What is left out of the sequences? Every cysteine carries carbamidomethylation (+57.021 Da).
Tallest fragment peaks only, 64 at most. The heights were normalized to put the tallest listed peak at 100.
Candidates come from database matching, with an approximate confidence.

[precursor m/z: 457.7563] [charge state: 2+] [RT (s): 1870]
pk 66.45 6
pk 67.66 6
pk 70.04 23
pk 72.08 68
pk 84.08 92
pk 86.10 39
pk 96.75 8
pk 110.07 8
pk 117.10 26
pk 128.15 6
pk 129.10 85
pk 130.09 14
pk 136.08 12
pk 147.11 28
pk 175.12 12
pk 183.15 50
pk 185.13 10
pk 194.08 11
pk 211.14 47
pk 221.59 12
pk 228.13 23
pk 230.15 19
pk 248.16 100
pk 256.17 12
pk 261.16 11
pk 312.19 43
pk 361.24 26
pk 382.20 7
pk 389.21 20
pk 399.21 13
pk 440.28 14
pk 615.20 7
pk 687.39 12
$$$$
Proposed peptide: VQANIGANK, probability 98%
Protein match: Beta-ketoacyl-[acyl-carrier-protein] synthase III (fabH, Q04M58)
Residues whose order the peaks leave open: V1-Q2, A3-I5, G6-A7
Fragment ions:
147.11 → y1
261.16 → y2
389.21 → y4
687.39 → y7
228.13 → b2
129.10 → y1-18
130.09 → y1-17
72.08 → imm. V
86.10 → imm. L/I

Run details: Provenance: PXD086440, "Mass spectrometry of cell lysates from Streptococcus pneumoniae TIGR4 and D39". Organisms in this study: Streptococcus pneumoniae TIGR4 and Streptococcus pneumoniae D39. Enzymatic digestion was performed using trypsin. Source instrument: Q Exactive HF.